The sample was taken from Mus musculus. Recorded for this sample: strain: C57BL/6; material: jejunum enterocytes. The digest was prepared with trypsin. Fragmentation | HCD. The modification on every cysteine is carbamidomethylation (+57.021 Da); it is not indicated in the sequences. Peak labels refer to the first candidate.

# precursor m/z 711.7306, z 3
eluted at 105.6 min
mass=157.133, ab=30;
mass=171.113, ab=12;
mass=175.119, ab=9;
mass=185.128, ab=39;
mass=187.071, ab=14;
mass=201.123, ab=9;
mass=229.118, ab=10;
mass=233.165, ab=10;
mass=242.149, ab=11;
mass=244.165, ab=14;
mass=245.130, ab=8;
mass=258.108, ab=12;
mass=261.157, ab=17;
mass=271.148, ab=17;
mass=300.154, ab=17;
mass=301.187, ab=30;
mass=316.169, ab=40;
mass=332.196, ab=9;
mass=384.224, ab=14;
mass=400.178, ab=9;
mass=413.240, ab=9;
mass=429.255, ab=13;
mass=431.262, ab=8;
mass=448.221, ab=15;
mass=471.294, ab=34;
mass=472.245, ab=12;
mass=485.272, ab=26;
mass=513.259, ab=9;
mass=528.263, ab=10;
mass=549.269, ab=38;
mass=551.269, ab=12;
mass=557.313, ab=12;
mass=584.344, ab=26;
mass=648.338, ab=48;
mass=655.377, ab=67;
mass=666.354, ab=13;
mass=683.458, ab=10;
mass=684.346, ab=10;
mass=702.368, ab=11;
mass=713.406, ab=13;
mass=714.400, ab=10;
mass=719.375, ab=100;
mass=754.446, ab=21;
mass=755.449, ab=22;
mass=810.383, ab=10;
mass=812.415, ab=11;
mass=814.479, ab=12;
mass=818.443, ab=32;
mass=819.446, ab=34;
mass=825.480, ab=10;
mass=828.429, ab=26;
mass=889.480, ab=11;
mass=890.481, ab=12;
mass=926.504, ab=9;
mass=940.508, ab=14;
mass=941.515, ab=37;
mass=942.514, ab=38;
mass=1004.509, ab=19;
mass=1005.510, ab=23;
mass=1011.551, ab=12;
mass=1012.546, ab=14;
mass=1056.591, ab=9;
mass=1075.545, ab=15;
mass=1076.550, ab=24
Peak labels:
471.294,y4+
683.458,y6+
814.479,y7+
261.157,b2+
332.196,b3+
431.262,b4+
754.446,b7-H2O+
825.480,b8-H2O+
233.165,a2+
Rank 1: FLAVIVEASGGGAFMVLPLNK (strong, 90%)
Formula: C100H161N23O26S | Error: -0.2 ppm | Explained intensity: 10% | Bond coverage: 6 of 20 | Source protein: Coronin-1B (Coro1b, Q9WUM3) | Position in protein: 47-67 | Protein's organism: Mus musculus | Observed mass: 2132.170 Da